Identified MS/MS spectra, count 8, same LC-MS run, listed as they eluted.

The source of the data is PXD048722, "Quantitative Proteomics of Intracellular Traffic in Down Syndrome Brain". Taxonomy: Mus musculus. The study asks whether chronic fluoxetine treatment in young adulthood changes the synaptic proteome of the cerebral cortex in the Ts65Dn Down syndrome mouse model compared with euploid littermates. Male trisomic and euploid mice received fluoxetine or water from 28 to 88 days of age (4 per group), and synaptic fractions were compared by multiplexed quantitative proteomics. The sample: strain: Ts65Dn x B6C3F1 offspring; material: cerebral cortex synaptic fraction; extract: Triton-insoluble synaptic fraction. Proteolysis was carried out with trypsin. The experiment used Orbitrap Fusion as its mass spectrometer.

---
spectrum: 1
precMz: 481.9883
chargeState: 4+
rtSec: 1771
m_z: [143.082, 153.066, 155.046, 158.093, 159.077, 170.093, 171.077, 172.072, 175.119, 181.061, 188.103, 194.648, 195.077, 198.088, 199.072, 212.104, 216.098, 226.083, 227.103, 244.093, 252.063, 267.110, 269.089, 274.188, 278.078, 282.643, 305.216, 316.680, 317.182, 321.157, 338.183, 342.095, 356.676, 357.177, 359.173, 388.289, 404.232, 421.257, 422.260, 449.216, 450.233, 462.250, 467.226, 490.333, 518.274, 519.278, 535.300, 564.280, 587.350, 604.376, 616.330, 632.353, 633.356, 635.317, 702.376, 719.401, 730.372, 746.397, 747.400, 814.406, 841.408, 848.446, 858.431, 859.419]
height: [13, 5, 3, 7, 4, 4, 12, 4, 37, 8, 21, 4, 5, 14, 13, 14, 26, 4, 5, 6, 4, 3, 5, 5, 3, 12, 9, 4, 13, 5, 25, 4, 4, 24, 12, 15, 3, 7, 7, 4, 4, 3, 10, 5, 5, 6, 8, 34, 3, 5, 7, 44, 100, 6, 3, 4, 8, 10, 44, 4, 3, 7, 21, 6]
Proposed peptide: NGK(+304.21)DQDAEQAPEYR 0.99
Chemical formula: C74[13C]7H126N22[15N]2O30
Backbone bonds with an ion: 8 of 13
Measured neutral mass: 1923.924 Da
Order taken from the database: N1-G2, Q5-Q9
Fragment matches:
y1+: 175.119
y4+: 564.280
y2+: 338.183
y4++: 282.643
y3+: 467.226
tag ion: 305.216
y1-NH3+: 158.093
y5+: 635.317
y2-NH3+: 321.157
b3+: 604.376
y3-H2O+: 449.216
b2+: 172.072
b4+: 719.401
b2-NH3+: 155.046
b3-NH3+: 587.350
b4-NH3+: 702.376

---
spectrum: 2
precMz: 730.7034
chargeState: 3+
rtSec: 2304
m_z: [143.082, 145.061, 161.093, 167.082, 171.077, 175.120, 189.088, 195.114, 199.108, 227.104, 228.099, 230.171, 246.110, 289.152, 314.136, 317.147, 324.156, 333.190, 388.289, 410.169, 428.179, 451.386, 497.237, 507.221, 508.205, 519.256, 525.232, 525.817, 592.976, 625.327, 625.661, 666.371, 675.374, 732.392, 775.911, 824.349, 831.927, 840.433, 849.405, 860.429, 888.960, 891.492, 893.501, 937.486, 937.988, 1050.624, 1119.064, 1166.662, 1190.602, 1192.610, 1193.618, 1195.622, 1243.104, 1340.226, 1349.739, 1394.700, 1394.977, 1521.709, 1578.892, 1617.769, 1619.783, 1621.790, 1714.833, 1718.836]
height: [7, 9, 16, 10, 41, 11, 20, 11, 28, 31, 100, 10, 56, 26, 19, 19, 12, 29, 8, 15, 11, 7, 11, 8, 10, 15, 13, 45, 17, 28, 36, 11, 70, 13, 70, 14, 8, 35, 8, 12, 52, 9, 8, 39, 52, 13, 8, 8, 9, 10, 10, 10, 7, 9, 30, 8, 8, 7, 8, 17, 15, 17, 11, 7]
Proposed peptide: TSGAPPESNPSDVK(+304.21)GEGTR 0.99
Chemical formula: C84[13C]7H149N25[15N]2O35
Backbone bonds with an ion: 12 of 18
Measured neutral mass: 2189.088 Da
Order taken from the database: T1-S2, P10-D12, V13-K14, G15-E16, G17-T18
Fragment matches:
b3-H2O+: 228.099
y10++: 675.374
y12++: 775.911
b3+: 246.110
y14++: 888.960
y15++ M+1: 937.988
y7++: 525.817
b2-H2O+: 171.077
y15++: 937.486
y13++: 840.433
internal PE: 227.104
y10+: 1349.739
y3+: 333.190
internal PE-CO: 199.108
a4+: 289.152
b2+: 189.088
internal PES: 314.136
b4+: 317.147
a2+: 161.093
y5+: 519.256
b9-NH3+: 824.349
internal PPESN: 525.232
y11++: 732.392
y7+: 1050.624
internal PPE: 324.156
y1+: 175.120
internal PP: 195.114
y10-H2O++: 666.371
internal PESN: 428.179
internal SG: 145.061
y13-NH3++: 831.927

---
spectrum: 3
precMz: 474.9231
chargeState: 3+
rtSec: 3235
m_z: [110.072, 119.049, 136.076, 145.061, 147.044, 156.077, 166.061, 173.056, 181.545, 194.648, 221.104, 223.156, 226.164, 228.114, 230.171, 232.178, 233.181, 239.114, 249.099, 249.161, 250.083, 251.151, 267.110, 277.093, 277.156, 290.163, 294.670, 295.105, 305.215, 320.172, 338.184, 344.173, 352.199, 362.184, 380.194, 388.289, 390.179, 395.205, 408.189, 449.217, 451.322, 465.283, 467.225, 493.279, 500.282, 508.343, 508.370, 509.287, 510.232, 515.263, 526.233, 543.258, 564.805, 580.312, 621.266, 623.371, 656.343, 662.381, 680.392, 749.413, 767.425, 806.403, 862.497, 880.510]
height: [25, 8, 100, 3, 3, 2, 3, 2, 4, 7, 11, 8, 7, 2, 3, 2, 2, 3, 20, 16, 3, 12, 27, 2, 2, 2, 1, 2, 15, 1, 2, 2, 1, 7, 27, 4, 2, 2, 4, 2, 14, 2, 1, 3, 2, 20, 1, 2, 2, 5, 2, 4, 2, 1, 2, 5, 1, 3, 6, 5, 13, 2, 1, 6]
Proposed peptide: YLEHLSGDGK(+304.21) 0.99
Chemical formula: C57[13C]7H100N14[15N]2O20
Backbone bonds with an ion: 8 of 9
Measured neutral mass: 1421.747 Da
Order taken from the database: Y1-L2
Fragment matches:
imm Y: 136.076
internal EH: 267.110
internal LEH: 380.194
imm H: 110.072
internal EH-H2O: 249.099
y2+: 508.343
a2+: 249.161
tag ion: 305.215
y1+: 451.322
y5+: 767.425
internal HL: 251.151
internal HL-CO: 223.156
y1++: 226.164
internal LEH-H2O: 362.184
y6+: 880.510
y4+: 680.392
y5-H2O+: 749.413
y3+: 623.371
a4+: 515.263
b4+: 543.258
internal SG: 145.061
internal LEHL: 493.279
y4-H2O+: 662.381
internal EH-CO: 239.114
b2+: 277.156
y7++: 509.287
internal HLS: 338.184
y8-H2O++: 564.805
internal GD: 173.056
internal HLSG: 395.205
y7-H2O++: 500.282
internal EHLS: 467.225
internal HLS-H2O: 320.172
b5+: 656.343
y6-H2O+: 862.497

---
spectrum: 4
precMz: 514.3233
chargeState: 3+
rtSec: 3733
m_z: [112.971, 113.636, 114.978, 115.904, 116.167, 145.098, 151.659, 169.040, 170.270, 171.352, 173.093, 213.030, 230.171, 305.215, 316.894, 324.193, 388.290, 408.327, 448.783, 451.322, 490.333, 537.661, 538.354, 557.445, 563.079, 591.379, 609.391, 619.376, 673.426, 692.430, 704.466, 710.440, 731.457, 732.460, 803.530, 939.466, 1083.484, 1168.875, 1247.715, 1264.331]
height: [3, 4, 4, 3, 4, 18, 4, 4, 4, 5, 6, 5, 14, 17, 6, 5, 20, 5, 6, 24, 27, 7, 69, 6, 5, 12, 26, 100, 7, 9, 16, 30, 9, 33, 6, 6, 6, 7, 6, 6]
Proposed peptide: K(+304.21)GELVTASK(+304.21) 0.95
Chemical formula: C56[13C]14H123N13[15N]4O20
Backbone bonds with an ion: 7 of 8
Measured neutral mass: 1539.948 Da
Order taken from the database: K1-G2
Fragment matches:
b3+: 619.376
y2+: 538.354
b4+: 732.460
y4+: 710.440
b2+: 490.333
y3+: 609.391
y1+: 451.322
internal TA-CO: 145.098
tag ion: 305.215
a4+: 704.466
a3+: 591.379
y4-H2O+: 692.430
internal TA: 173.093

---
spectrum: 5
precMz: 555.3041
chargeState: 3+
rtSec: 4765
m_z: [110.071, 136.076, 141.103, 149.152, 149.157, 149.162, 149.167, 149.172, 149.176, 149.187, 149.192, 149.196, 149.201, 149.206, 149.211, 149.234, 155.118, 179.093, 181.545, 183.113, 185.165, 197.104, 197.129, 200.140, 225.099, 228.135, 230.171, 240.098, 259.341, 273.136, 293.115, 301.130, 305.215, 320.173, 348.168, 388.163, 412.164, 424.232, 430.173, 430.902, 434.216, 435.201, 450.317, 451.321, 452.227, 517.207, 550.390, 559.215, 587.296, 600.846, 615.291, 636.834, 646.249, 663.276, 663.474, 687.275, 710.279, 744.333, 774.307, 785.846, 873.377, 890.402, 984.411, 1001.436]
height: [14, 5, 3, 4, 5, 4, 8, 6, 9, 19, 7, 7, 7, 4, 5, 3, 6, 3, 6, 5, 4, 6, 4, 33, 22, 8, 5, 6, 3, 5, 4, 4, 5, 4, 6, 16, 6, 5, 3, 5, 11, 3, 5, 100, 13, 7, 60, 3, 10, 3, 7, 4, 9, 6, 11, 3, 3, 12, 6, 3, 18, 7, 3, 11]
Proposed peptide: NISHYEEQLVK(+304.21) 0.99
Chemical formula: C68[13C]7H119N17[15N]2O23
Backbone bonds with an ion: 8 of 10
Measured neutral mass: 1662.890 Da
Order taken from the database: N1-I2, S3-H4
Fragment matches:
y1+: 451.321
y2+: 550.390
a2+: 200.140
internal SH: 225.099
b7+: 873.377
internal SHY: 388.163
imm H: 110.071
b4+: 452.227
b6+: 744.333
b8+: 1001.436
y3+: 663.474
b4-H2O+: 434.216
a5+: 587.296
b2+: 228.135
internal SHYE: 517.207
b5+: 615.291
internal SH-CO: 197.104
internal HYE-H2O: 412.164
tag ion: 305.215
a4+: 424.232
imm Y: 136.076
internal HY-CO: 273.136
internal HY: 301.130
internal YE: 293.115
internal HYEE: 559.215
b4-NH3+: 435.201
internal HYE: 430.173
b8-NH3+: 984.411

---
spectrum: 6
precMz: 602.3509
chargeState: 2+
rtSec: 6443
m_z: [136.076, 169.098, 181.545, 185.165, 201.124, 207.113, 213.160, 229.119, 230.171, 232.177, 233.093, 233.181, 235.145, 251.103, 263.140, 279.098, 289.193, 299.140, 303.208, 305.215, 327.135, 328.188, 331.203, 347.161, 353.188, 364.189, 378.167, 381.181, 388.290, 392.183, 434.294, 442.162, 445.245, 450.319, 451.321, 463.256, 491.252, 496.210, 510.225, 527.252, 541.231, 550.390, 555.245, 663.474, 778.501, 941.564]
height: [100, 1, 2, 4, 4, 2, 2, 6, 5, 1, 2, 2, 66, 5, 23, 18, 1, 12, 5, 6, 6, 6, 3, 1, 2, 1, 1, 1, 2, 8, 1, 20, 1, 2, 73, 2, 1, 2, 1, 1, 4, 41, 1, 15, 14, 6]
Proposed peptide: VYYDLVK(+304.21) 0.98
Chemical formula: C52[13C]7H91N9[15N]2O15
Backbone bonds with an ion: 5 of 6
Measured neutral mass: 1202.687 Da
Order taken from the database: V1-Y2
Fragment matches:
imm Y: 136.076
y1+: 451.321
a2+: 235.145
y2+: 550.390
b2+: 263.140
internal YYD: 442.162
internal YD: 279.098
y3+: 663.474
y4+: 778.501
internal YY-CO: 299.140
internal YDL: 392.183
y5+: 941.564
tag ion: 305.215
internal DLV: 328.188
internal YY: 327.135
internal DL: 229.119
internal YD-CO: 251.103
internal LV-CO: 185.165
b4+: 541.231
internal DL-CO: 201.124
internal LV: 213.160
internal YDLV: 491.252
y1-NH3+: 434.294
internal YYDL: 555.245

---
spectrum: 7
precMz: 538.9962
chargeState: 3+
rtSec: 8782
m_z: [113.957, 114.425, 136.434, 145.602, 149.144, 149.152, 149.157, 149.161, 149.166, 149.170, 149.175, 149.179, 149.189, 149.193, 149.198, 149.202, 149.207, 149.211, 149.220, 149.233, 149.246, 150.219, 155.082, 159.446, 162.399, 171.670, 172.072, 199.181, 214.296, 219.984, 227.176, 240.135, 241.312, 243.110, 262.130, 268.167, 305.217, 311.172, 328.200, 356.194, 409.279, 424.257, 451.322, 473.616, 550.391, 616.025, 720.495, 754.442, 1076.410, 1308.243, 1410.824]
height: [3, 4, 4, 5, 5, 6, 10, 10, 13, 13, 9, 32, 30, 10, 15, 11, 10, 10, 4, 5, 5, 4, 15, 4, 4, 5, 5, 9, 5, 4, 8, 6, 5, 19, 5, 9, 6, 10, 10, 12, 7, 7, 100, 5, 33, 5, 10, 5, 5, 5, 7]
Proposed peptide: AGNILLSEPGLVK(+304.21) 0.99
Chemical formula: C67[13C]7H128N16[15N]2O21
Backbone bonds with an ion: 6 of 12
Measured neutral mass: 1613.967 Da
Order taken from the database: A1-N3, L5-E8, G10-L11
Fragment matches:
y1+: 451.322
y2+: 550.391
b3+: 243.110
b4+: 356.194
a4+: 328.200
y4+: 720.495
internal PGL: 268.167
y5++: 409.279
tag ion: 305.217

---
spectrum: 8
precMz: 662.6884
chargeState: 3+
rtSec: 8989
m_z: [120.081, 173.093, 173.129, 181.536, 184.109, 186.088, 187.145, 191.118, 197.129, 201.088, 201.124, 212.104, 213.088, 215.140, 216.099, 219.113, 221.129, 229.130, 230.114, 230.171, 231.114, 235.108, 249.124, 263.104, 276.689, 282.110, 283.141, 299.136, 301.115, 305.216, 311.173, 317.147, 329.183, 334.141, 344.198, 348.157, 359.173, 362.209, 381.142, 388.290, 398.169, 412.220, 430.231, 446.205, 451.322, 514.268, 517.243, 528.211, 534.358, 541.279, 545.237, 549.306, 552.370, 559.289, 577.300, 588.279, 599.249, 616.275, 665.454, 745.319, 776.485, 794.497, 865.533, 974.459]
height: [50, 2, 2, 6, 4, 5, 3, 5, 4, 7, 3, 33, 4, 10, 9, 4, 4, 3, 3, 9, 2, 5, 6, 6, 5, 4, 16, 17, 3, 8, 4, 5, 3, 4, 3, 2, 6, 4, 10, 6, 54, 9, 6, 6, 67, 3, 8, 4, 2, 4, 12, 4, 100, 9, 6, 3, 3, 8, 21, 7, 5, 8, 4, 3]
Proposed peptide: LSQTFPNADFAEITK(+304.21) 0.99
Chemical formula: C84[13C]7H141N19[15N]2O28
Backbone bonds with an ion: 10 of 14
Measured neutral mass: 1985.043 Da
Order taken from the database: L1-S2, P6-D9
Fragment matches:
y2+: 552.370
y1+: 451.322
internal PNAD: 398.169
imm F: 120.081
internal PN: 212.104
y3+: 665.454
internal SQT-H2O: 299.136
internal PNA: 283.141
internal PNADF: 545.237
internal IT: 215.140
b4-H2O+: 412.220
internal SQ: 216.099
b5-H2O+: 559.289
tag ion: 305.216
internal PNADFA: 616.275
y4+: 794.497
internal AE: 201.088
internal DF: 263.104
b4+: 430.231
internal FPN: 359.173
internal TF: 249.124
b5+: 577.300
internal SQT: 317.147
y4-H2O+: 776.485
internal NA: 186.088
y2++: 276.689
internal DF-CO: 235.108
internal FA-CO: 191.118
internal TF-CO: 221.129
internal ADF: 334.141
b3-H2O+: 311.173
y5+: 865.533
internal PN-CO: 184.109
internal IT-H2O: 197.129
internal FA: 219.113
a5+: 549.306
internal IT-CO: 187.145
b3+: 329.183
b2+: 201.124
b9+: 974.459
internal QT: 230.114
internal NAD: 301.115
a2+: 173.129
y2-H2O+: 534.358
internal TF-H2O: 231.114
internal AE-CO: 173.093
internal FAE: 348.157